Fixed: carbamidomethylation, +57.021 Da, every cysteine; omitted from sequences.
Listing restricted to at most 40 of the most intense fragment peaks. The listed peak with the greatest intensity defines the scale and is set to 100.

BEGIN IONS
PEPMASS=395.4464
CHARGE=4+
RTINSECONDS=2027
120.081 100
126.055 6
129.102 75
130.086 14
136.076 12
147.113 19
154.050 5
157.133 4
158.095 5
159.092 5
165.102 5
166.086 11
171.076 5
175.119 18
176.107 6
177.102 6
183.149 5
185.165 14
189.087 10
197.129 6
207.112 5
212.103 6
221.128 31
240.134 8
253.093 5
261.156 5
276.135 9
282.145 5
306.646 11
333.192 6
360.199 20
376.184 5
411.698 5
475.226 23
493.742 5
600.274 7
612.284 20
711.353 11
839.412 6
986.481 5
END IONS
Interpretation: TFSEKFQVHDANR (0.98)
Modifications: none
Molecular formula: C69H103N21O22
Measured neutral mass: 1577.756 Da
Fragment annotation: imm. F 120.08 | y1-NH3 158.10 | y1 175.12 | a2 221.13 | internal HD 253.09 | internal FQ 276.14 | y5^2+ 306.65 | y3 360.20 | y7-NH3^2+ 411.70 | y4 475.23 | y8^2+ 493.74 | y5 612.28 | y6 711.35 | y7 839.41 | y8 986.48

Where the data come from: Proteins were proteolysed with trypsin. Acquisition instrument: Q Exactive.